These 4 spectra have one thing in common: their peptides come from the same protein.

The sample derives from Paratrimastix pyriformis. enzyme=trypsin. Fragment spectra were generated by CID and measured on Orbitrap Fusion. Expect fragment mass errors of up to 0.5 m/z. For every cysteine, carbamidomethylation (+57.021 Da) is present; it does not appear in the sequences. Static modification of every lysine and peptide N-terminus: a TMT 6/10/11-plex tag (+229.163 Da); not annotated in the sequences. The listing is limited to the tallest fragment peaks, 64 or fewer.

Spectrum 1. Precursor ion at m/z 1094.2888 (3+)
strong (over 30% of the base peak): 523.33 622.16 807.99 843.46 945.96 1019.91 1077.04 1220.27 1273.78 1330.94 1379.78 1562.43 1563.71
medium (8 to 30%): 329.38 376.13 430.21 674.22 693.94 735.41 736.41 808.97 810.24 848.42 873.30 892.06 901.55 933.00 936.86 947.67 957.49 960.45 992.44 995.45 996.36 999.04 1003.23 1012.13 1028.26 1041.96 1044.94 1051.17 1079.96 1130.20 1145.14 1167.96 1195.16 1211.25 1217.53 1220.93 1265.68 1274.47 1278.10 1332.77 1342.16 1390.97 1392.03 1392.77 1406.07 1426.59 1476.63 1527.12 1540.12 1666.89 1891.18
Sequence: VTGIGADGKEIDEFPTNMVLLVFK
Conf.: confident
Interpreted peaks:
b1 or b5^2: 329.38
y1: 376.13
b2: 430.21
y2: 523.33
y3: 622.16
b10^2: 693.94
y4: 735.41
b12^2: 807.99
b7: 843.46
y5: 848.42
b14^2: 945.96
y6: 947.67
b16^2: 1044.94
b18^2: 1167.96
b19^2: 1217.53
b20^2: 1273.78
b22^2: 1379.78
y10: 1390.97
y22^2: 1426.59
y23^2: 1476.63
y12: 1666.89
b14: 1891.18

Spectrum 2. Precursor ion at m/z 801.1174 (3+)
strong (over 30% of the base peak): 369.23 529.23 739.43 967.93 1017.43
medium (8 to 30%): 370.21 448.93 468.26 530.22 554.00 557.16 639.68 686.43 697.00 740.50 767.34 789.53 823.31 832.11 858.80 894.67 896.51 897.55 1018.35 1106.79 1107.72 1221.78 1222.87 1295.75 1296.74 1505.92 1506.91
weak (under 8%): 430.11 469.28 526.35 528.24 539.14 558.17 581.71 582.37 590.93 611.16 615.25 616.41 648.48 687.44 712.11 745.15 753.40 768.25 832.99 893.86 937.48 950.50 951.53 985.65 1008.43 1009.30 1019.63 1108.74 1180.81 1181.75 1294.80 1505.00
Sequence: EAVPLPNTEDPLPIAFVPPR
Conf.: confident
Interpreted peaks:
y3: 369.23
y3 iso1: 370.21
b2: 430.11
y8^2: 448.93
y4: 468.26
y4 iso1: 469.28
b3: 529.23
b3 iso1: 530.22
y10^2: 554.00
y5: 615.25
y5 iso1: 616.41
b10^2: 648.48
y6: 686.43
y6 iso1: 687.44
b11^2: 697.00
b5: 739.43
b5 iso1: 740.50
b12^2: 753.40
y15^2: 832.11
b14^2: 858.80
y8: 896.51
y8 iso1: 897.55
y17^2: 937.48
b7: 950.50
b16^2: 967.93
b17^2: 1017.43
y10: 1106.79
y10 iso1: 1107.72
y11: 1221.78
b10: 1295.75
b10 iso1: 1296.74
b12: 1505.92
b12 iso1: 1506.91

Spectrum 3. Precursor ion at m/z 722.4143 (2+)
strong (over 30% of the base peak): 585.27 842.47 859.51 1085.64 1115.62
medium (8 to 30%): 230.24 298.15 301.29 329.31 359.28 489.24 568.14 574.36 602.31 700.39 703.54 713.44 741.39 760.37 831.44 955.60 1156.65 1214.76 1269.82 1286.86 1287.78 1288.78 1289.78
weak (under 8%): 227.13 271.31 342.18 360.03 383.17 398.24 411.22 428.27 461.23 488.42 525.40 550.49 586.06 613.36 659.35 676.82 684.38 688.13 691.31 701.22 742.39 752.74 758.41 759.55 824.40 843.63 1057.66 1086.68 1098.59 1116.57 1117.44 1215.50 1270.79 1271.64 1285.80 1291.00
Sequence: VCLTGVPEALR
Conf.: confident
Interpreted peaks:
a1: 301.29
b1: 329.31
y3-17: 342.18
y3: 359.28
a2: 461.23
b2: 489.24
a3: 574.36
y5: 585.27
b3: 602.31
y6: 684.38
b4: 703.54
precursor-18^2: 713.44
y7: 741.39
b5: 760.37
y8-18: 824.40
y8: 842.47
y8 iso1: 843.63
b6: 859.51
y9: 955.60
a8: 1057.66
b8: 1085.64
b8 iso1: 1086.68
y10-17: 1098.59
y10: 1115.62
y10 iso1: 1116.57
b9: 1156.65
b10: 1269.82
b10 iso1: 1270.79

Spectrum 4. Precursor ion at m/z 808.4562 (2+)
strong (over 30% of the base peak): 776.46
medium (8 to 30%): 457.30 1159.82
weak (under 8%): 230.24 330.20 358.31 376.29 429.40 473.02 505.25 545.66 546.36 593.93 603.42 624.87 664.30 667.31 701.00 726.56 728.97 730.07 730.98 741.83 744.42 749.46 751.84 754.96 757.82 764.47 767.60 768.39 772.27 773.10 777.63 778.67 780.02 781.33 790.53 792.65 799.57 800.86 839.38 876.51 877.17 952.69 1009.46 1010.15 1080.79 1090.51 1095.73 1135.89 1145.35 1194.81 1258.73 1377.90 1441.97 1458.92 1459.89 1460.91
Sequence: QVPTALIGAVM[Oxidation]DR
Conf.: confident
Interpreted peaks:
b1: 358.31
a2: 429.40
b2: 457.30
precursor-18^2: 799.57
y11: 1159.82
y12: 1258.73
b12: 1441.97

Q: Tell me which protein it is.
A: RING-type domain-containing protein (PAPYR_6404, A0ABQ8UFE7).

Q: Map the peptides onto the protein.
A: EAVPLPNTEDPLPIAFVPPR (51-70), QVPTALIGAVMDR (399-411), VTGIGADGKEIDEFPTNMVLLVFK (611-634), VCLTGVPEALR (641-651).

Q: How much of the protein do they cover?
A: 8% (68 of 848 residues).